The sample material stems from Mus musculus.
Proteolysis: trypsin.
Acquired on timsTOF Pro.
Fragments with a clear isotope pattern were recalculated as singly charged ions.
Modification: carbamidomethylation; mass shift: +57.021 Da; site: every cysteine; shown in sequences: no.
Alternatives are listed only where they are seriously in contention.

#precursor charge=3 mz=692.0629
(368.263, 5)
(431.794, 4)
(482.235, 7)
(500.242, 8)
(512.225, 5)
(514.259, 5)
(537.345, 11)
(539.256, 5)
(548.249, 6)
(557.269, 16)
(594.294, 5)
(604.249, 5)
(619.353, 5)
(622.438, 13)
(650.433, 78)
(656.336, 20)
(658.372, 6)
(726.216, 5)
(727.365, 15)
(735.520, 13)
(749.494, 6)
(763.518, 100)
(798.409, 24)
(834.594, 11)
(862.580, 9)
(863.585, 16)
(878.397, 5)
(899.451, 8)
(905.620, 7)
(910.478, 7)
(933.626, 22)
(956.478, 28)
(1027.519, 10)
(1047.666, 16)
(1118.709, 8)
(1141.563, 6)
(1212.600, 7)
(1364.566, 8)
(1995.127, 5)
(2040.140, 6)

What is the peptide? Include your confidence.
{"GRLPLLLVANAGTAAVGHTDK": "99%"}

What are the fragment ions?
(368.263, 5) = ?
(431.794, 4) = b8++
(482.235, 7) = y4-H2O
(500.242, 8) = y4
(512.225, 5) = ?
(514.259, 5) = y11++
(537.345, 11) = b5
(539.256, 5) = y5-H2O
(548.249, 6) = ?
(557.269, 16) = y5
(594.294, 5) = ?
(604.249, 5) = ?
(619.353, 5) = ?
(622.438, 13) = a6
(650.433, 78) = b6
(656.336, 20) = y6
(658.372, 6) = ?
(726.216, 5) = ?
(727.365, 15) = y7
(735.520, 13) = a7
(749.494, 6) = ?
(763.518, 100) = b7
(798.409, 24) = y8
(834.594, 11) = a8
(862.580, 9) = b8
(863.585, 16) = ?
(878.397, 5) = ?
(899.451, 8) = y9
(905.620, 7) = ?
(910.478, 7) = ?
(933.626, 22) = b9
(956.478, 28) = y10
(1027.519, 10) = y11
(1047.666, 16) = b10
(1118.709, 8) = b11
(1141.563, 6) = y12
(1212.600, 7) = y13
(1364.566, 8) = ?
(1995.127, 5) = ?
(2040.140, 6) = ?

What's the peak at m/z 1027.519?
m/z 1027.519, ion y11, the last 11 residues (AGTAAVGHTDK), charge 1+.

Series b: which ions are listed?
b5, b6, b7, b8, b9, b10 and b11.

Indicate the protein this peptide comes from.
Pyridoxal-dependent decarboxylase domain-containing protein 1 (Pdxdc1, Q99K01), residues 232 to 252.

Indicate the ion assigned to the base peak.
The peak at m/z 763.518 is the ion b7, which here means the first 7 residues (GRLPLLL), charge 1+.